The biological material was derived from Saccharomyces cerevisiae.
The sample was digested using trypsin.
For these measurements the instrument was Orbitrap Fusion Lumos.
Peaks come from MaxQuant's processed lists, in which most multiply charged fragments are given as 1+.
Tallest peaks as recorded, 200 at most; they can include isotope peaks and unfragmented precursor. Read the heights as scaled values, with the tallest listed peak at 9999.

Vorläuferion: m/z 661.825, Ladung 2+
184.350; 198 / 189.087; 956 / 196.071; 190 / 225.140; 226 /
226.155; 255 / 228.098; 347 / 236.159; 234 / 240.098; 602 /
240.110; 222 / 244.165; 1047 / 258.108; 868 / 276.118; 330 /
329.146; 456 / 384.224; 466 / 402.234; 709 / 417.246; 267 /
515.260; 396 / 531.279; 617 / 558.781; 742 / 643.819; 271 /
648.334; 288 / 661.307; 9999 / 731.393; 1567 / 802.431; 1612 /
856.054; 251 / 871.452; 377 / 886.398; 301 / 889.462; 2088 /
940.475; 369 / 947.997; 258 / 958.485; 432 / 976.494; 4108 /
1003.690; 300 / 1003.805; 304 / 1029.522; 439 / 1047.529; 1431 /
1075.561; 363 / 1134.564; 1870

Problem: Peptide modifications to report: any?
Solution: None.

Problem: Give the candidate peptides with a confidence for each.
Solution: TSSASSASLEGTPK 0.99

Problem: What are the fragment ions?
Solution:
ion	m/z
y10+	976.494
y9+	889.462
y12+	1134.564
y8+	802.431
y7+	731.393
y11+	1047.529
y2+	244.165
b2+	189.087
b3-H2O+	258.108
y12-H2O++	558.781
y4+	402.234
y5+	531.279
y4-H2O+	384.224
b4-H2O+	329.146
y11-H2O+	1029.522
y10-H2O+	958.485
y11-H2O++	515.260
y9-H2O+	871.452
b3+	276.118
y2-H2O+	226.155

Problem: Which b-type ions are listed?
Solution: b2 and b3.

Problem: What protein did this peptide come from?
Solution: Phosphatidylinositol 4-kinase PIK1 (PIK1, P39104), residues 377 to 390.

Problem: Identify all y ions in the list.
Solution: y2, y4, y5, y7, y8, y9, y10, y11 and y12.